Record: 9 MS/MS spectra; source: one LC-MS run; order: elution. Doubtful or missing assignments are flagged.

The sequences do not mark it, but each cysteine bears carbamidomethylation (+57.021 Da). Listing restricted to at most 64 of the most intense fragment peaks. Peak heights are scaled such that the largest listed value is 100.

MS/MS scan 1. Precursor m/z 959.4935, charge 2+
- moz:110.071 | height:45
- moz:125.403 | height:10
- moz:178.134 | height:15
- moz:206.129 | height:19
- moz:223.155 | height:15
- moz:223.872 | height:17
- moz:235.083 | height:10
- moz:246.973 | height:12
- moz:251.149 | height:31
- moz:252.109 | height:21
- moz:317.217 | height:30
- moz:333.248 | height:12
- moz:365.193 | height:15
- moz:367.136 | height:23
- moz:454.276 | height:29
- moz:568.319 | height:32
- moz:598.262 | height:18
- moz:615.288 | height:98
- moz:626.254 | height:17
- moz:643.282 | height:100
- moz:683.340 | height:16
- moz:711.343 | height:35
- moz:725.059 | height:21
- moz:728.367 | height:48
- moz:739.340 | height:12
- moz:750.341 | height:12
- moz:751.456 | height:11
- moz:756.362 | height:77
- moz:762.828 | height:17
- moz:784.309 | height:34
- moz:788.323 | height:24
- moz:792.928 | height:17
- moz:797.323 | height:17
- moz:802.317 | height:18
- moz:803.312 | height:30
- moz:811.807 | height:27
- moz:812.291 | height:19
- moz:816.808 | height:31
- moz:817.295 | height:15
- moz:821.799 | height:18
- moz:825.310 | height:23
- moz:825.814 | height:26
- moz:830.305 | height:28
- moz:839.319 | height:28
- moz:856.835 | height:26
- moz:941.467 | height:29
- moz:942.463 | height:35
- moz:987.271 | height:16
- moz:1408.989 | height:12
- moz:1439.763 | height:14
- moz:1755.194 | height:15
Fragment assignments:
317.217  y3
615.288  b6
756.362  b15-NH3^2+
Likeliest peptide: LLSGEDVGQDEGATRALGK selected as M+2
Match confidence: less likely

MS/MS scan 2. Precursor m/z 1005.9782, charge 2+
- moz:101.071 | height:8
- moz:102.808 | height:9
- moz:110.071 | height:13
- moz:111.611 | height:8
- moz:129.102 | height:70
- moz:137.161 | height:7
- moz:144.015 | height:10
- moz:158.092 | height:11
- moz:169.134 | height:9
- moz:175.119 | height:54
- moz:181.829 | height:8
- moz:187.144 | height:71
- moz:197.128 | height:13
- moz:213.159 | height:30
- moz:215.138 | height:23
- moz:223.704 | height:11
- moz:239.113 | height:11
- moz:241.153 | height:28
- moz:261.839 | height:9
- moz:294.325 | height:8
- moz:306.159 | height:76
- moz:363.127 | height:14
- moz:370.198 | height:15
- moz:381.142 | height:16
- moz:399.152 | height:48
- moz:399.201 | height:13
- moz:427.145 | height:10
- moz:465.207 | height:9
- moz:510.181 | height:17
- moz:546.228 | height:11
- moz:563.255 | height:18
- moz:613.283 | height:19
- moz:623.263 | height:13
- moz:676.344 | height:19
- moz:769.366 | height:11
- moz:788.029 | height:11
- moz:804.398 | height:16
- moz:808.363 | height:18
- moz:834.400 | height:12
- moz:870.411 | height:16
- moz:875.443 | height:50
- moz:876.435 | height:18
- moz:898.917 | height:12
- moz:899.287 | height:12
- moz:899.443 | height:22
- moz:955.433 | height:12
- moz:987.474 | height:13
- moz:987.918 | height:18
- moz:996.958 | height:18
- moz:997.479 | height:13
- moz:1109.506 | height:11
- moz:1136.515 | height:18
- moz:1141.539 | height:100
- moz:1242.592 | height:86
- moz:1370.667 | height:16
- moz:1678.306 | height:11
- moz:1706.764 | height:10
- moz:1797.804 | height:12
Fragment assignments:
175.119  y1
306.159  y2
563.255  y4
676.344  y5
804.398  y6
875.443  y7
1141.539  y9
1242.592  y10
1370.667  y11
834.400  y14^2+
898.917  y15^2+
215.138  b2
769.366  b7
870.411  b8
1136.515  b10
158.092  y1-NH3
546.228  y4-NH3
987.474  y8-NH3
613.283  y10-NH3^2+
197.128  b2-H2O
623.263  b6-H2O
187.144  a2
996.958  p-H2O^2+
997.479  p-NH3^2+
239.113  TH internal
427.145  ED[-18.0106]EA internal
101.071  Imm-Q
110.071  Imm-H
Likeliest peptide: TLED[-18.0106]EAKTHEAQIQEMR
Match confidence: more likely than not
Other possibilities: TLEDE[-18.0106]AKTHEAQIQEMR, less likely
Localization is not certain.

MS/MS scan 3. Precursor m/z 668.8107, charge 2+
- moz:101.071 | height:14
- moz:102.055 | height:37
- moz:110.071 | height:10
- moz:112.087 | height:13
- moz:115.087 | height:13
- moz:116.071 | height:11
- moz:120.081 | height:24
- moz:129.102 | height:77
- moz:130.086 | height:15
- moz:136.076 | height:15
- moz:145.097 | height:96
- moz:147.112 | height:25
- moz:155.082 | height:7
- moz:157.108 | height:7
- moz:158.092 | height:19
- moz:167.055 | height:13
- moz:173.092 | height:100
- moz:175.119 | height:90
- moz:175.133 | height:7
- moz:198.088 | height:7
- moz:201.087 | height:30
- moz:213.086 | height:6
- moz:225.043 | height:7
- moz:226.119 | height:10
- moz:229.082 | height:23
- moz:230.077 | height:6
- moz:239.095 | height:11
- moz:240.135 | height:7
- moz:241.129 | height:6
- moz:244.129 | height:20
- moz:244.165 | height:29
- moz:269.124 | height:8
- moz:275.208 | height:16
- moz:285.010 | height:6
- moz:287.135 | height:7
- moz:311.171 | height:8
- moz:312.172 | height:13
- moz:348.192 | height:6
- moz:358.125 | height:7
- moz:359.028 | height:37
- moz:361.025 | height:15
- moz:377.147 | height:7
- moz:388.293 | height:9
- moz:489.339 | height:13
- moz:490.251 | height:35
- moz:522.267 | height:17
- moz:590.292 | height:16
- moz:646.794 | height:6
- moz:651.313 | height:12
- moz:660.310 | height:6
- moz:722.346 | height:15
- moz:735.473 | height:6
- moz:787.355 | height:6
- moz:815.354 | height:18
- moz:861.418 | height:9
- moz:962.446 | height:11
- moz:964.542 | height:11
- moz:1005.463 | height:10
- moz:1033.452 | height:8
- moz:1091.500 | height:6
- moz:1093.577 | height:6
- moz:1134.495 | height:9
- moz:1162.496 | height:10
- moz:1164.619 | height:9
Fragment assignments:
175.119  y1
522.267  y4
651.313  y5
722.346  y6
490.251  y8^2+
590.292  y10^2+
229.082  b2
358.125  b3
815.354  b7
1033.452  b9
1162.496  b10
157.108  y1-H2O
158.092  y1-NH3
287.135  y2-NH3
861.418  y7-NH3
1091.500  y9-NH3
201.087  a2
787.355  a7
1005.463  a9
102.055  Imm-E
112.087  Imm-R-NH3
120.081  Imm-F
Likeliest peptide: [+27.9949]-EAETRAEFAER
Match confidence: highly likely

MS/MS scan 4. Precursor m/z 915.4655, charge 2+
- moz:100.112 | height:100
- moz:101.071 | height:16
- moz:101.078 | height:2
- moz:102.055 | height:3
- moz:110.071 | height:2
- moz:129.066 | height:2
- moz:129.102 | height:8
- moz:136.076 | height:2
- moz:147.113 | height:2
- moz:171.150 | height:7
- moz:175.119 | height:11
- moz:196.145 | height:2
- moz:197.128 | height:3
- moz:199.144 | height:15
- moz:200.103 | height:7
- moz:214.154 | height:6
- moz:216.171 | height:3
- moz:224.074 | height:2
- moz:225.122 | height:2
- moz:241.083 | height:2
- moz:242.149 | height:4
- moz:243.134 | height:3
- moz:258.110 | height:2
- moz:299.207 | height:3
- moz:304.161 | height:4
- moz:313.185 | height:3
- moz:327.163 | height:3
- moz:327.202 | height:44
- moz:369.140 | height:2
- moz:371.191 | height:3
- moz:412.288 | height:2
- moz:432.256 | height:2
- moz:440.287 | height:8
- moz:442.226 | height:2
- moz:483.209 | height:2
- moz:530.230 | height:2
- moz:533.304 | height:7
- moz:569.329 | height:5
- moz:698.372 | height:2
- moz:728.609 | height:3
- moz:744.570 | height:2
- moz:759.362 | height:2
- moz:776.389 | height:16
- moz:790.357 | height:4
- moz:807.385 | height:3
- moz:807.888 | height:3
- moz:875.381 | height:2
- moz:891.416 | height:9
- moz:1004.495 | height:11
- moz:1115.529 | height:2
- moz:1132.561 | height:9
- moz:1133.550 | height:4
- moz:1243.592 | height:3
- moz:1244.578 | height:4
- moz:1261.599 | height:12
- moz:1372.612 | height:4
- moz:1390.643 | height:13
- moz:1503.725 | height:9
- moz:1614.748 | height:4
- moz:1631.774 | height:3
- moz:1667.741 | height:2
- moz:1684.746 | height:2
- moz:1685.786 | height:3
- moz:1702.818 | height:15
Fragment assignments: none
Likeliest peptide: unknown

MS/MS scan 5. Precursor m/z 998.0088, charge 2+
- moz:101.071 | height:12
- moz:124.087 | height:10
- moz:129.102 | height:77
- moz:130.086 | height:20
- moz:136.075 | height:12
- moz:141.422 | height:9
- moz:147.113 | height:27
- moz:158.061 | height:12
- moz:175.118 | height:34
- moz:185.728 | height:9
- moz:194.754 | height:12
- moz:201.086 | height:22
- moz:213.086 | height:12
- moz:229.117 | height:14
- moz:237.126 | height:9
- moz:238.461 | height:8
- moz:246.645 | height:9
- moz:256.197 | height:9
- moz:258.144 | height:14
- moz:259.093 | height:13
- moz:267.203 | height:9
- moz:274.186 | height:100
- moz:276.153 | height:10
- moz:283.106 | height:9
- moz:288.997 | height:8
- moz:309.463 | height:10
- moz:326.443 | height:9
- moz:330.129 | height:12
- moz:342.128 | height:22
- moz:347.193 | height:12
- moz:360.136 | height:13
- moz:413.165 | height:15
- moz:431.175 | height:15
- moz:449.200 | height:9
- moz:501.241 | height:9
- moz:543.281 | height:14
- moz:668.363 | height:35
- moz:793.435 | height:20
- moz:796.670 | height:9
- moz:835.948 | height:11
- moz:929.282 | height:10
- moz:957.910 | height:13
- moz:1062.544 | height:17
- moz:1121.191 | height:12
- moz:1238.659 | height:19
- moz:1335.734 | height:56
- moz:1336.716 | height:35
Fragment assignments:
175.118  y1
274.186  y2
543.281  y5
1238.659  y11
1335.734  y12
668.363  y12^2+
360.136  b3
431.175  b4
213.086  b2-H2O
342.128  b3-H2O
413.165  b4-H2O
330.129  EAE internal
Likeliest peptide: ETEAEVPPKEEVIPGDVR selected as M+1
Match confidence: highly likely

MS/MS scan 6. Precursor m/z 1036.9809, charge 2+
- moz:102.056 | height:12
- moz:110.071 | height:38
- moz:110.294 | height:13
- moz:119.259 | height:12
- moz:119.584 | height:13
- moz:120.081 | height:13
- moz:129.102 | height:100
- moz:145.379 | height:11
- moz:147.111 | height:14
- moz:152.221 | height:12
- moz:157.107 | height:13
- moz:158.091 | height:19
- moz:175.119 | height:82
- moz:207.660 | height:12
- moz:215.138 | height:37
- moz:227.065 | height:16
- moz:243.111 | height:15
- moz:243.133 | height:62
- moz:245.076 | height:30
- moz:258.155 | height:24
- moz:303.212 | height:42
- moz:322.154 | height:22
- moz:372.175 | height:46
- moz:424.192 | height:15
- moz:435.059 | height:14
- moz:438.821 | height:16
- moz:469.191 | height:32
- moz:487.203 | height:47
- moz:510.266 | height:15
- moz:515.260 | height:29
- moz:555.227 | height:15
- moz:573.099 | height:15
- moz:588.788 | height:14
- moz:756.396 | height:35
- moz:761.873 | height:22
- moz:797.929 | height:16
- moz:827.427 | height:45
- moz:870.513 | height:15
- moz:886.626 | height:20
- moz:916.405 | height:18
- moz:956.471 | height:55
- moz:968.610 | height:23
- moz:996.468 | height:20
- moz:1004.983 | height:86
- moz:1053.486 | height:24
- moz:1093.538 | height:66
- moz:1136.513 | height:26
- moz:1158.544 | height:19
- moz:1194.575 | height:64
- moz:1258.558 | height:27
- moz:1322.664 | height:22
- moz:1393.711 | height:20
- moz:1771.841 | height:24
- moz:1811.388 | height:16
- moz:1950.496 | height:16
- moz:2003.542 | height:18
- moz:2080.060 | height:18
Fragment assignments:
175.119  y1
322.154  y2
243.133  b2
372.175  b3
487.203  b4
1053.486  b9
157.107  y1-H2O
158.091  y1-NH3
258.155  y2-CH4SO
515.260  y4-CH4SO
756.396  y6-CH4SO
956.471  y8-CH4SO
1093.538  y9-CH4SO
1393.711  y12-CH4SO
469.191  b4-H2O
102.056  a1
215.138  a2
1004.983  p-CH4SO^2+
110.071  Imm-H
Likeliest peptide: [+27.9949]-TLEDEAKTHEAQIQEM[+15.9949]R
Match confidence: less likely

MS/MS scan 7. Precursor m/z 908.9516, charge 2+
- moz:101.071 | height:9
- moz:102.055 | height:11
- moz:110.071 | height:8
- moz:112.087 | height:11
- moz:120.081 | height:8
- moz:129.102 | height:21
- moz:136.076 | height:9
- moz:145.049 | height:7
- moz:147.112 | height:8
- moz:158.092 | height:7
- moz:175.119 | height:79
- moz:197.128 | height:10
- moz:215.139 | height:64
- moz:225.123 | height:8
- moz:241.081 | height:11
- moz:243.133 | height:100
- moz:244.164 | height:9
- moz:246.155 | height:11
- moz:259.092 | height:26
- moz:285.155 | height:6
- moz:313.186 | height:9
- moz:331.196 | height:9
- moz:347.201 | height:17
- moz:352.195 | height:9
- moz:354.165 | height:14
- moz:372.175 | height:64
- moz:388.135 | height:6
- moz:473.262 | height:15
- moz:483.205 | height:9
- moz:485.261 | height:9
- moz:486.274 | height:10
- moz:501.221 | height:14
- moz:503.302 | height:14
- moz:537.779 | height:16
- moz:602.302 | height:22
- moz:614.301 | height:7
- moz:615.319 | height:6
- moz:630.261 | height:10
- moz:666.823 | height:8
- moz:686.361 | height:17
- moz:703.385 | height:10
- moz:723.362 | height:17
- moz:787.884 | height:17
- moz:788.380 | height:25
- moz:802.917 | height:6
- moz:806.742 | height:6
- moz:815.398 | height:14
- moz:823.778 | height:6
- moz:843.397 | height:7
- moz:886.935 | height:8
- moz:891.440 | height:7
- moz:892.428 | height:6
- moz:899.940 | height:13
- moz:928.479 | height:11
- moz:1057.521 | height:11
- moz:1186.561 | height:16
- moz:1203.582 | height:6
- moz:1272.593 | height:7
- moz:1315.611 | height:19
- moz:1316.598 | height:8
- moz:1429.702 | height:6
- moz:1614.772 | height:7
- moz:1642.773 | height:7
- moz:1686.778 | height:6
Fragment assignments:
175.119  y1
246.155  y2
347.201  y3
503.302  y4
703.385  y6
473.262  y8^2+
537.779  y9^2+
1203.582  y10
602.302  y10^2+
666.823  y11^2+
723.362  y12^2+
787.884  y13^2+
243.133  b2
372.175  b3
485.261  b4
614.301  b5
1642.773  b14
158.092  y1-NH3
486.274  y4-NH3
615.319  y5-NH3
686.361  y6-NH3
815.398  y7-NH3
928.479  y8-NH3
1057.521  y9-NH3
1186.561  y10-NH3
1315.611  y11-NH3
1686.778  y14-NH3
843.397  y14-H2O^2+
225.123  b2-H2O
354.165  b3-H2O
215.139  a2
1614.772  a14
899.940  p-H2O^2+
241.081  EE-H2O internal
259.092  EE internal
388.135  EEE internal
501.221  EELE internal
102.055  Imm-E
112.087  Imm-R-NH3
788.380  y13^2+ iso1
Likeliest peptide: IEELEEELEAERTAR
Match confidence: highly likely

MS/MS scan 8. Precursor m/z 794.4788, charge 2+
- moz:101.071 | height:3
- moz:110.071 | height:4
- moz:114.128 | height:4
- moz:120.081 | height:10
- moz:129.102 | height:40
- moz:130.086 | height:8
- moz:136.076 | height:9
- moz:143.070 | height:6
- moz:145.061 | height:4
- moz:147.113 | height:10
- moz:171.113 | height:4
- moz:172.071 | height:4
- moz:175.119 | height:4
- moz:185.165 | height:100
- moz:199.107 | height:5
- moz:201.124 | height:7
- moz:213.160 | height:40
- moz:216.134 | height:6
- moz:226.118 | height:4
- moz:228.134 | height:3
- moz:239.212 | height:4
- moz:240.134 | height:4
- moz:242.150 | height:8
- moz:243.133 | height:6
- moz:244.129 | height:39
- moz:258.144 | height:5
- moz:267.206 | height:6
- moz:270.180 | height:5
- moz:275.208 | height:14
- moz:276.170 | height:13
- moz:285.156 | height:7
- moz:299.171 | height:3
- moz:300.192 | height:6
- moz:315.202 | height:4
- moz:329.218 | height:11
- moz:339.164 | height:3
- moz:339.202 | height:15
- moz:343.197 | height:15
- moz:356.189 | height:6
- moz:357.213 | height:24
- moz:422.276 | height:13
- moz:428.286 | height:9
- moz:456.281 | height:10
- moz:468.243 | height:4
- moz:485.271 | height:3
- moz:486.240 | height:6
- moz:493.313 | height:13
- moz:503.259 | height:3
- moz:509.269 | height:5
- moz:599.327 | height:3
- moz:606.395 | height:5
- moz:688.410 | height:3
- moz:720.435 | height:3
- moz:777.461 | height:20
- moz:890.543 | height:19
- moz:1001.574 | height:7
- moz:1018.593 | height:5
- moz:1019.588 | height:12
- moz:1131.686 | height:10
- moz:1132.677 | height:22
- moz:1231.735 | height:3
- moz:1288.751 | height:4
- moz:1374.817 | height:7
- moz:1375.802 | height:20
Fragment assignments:
147.113  y1
275.208  y2
422.276  y3
493.313  y4
606.395  y5
720.435  y6
777.461  y7
890.543  y8
1019.588  y9
1132.677  y10
1231.735  y11
1288.751  y12
1375.802  y13
213.160  b2
300.192  b3
357.213  b4
456.281  b5
129.102  y1-H2O
130.086  y1-NH3
339.202  b4-H2O
185.165  a2
329.218  a4
428.286  a5
145.061  SG internal
171.113  LG internal
172.071  GN internal
201.124  IS internal
226.118  SGV-H2O internal
228.134  NI internal
240.134  ISG-H2O internal
243.133  LQ[+0.9840] internal
244.129  SGV internal
258.144  ISG internal
270.180  GVL internal
276.170  FK internal
285.156  LGN internal
299.171  NIA internal
120.081  Imm-F
Likeliest peptide: VISGVLQ[+0.9840]LGNIAFKK
Match confidence: almost certain

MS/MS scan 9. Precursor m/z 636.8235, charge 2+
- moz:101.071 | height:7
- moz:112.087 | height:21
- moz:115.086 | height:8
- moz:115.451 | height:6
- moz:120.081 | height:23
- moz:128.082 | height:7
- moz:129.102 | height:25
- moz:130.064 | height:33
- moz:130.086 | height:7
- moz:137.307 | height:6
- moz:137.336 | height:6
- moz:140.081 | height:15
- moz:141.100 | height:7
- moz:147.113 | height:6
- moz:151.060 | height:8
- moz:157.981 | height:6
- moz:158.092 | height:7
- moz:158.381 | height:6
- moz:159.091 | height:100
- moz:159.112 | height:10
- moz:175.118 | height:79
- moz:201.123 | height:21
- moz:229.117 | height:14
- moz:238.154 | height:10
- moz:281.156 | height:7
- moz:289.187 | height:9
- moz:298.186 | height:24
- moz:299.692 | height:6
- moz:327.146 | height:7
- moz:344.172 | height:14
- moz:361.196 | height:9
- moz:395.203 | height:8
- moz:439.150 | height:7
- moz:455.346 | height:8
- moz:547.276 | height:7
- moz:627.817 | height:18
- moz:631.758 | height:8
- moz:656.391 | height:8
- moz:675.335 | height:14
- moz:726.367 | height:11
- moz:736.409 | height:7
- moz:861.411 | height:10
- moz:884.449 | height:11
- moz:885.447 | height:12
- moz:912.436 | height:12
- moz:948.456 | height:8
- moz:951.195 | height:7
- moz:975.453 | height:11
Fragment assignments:
175.118  y1
361.196  y2
547.276  y3
675.335  y4
861.411  y5
975.453  y6
298.186  b2
726.367  b5
912.436  b6
158.092  y1-NH3
344.172  y2-NH3
281.156  b2-NH3
395.203  b3-NH3
884.449  a6
627.817  p-H2O^2+
101.071  Imm-Q
112.087  Imm-R-NH3
159.091  Imm-W
885.447  a6 iso1
Likeliest peptide: [+27.9949]-LRNWQWWR
Match confidence: highly likely

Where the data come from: Sample species: Mus musculus. Lysates immunoprecipitated with anti-NLRC5 or rabbit IgG on protein A/G magnetic beads, SDS-PAGE, digestion; nanoLC C18 60 min gradient on Easy nLC 1200, data-dependent acquisition on Q Exactive HF. Proteolytic enzyme: trypsin. The fragmentation method was HCD, and the measurements were made on Q Exactive HF.